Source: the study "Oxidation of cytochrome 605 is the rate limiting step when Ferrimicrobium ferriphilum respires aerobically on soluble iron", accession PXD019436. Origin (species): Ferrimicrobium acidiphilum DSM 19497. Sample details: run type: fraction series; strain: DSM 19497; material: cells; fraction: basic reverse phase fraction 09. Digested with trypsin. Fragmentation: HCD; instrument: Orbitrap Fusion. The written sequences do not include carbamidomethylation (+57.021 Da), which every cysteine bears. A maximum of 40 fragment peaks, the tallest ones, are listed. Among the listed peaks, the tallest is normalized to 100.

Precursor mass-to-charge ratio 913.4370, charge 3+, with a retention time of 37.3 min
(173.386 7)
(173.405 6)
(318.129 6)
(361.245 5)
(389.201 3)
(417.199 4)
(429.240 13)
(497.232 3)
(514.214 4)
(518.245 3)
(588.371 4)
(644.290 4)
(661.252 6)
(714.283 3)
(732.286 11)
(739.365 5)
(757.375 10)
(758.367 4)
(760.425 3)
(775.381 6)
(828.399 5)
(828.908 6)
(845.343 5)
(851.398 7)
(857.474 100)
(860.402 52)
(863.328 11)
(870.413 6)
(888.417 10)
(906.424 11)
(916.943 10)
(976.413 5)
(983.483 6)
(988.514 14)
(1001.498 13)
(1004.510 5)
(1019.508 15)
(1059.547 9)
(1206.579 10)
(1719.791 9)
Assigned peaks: {"361.245": "y3", "588.371": "y5", "760.425": "y7", "857.474": "y8", "429.240": "y8²⁺", "988.514": "y9", "1059.547": "y10", "1206.579": "y11", "1719.791": "y16", "860.402": "y16²⁺", "916.943": "y17²⁺", "318.129": "b3", "417.199": "b4", "518.245": "b5", "775.381": "b8", "906.424": "b9", "1019.508": "b10", "828.399": "y16-CH4SO²⁺", "851.398": "y16-H2O²⁺", "644.290": "b7-H2O", "757.375": "b8-H2O", "888.417": "b9-H2O", "1001.498": "b10-H2O", "389.201": "a4", "497.232": "int(PGDNI)", "514.214": "int(PEGTE)", "661.252": "int(PEGTEM(+15.99))", "828.908": "y16-CH4SO²⁺ iso1"}
Top candidate: TTDVTGSIMLPEGTEM(+15.99)AMPGDNITIK (prob. 0.98)
Error: +1.1 ppm
Intensity explained: 82%
Protein: Elongation factor Tu (tuf, A0A0D8FWX0)
Protein positions: 336-361
Species: Ferrimicrobium acidiphilum
Precursor neutral mass: 2737.289 Da
Residues whose order the peaks leave open: T1-D3, G6-I8, P11-E15, G20-D21, N22-I23, T24-K26